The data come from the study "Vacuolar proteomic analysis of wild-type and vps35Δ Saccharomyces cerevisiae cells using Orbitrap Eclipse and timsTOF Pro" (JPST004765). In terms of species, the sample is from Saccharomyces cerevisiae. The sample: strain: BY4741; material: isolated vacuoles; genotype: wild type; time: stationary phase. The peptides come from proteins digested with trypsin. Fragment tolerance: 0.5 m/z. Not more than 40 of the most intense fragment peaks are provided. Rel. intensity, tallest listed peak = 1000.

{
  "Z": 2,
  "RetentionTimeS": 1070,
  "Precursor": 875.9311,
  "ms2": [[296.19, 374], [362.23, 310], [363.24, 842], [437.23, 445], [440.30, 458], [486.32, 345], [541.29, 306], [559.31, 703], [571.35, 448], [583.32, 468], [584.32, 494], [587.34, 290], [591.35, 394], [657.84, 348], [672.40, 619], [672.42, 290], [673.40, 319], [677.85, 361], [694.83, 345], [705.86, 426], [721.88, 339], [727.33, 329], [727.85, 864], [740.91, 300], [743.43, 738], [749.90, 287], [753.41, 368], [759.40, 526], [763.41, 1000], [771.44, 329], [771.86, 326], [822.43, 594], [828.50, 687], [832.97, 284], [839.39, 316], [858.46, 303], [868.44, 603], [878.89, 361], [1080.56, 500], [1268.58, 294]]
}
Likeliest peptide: KAEETIAWLDSNTTAT (very low, 35%)
Neutral mass: 1749.848 Da
Fragment ions: 822.43 = y8, 559.31 = b5, 672.40 = b6, 743.43 = b7, 440.30 = b4-H2O, 541.29 = b5-H2O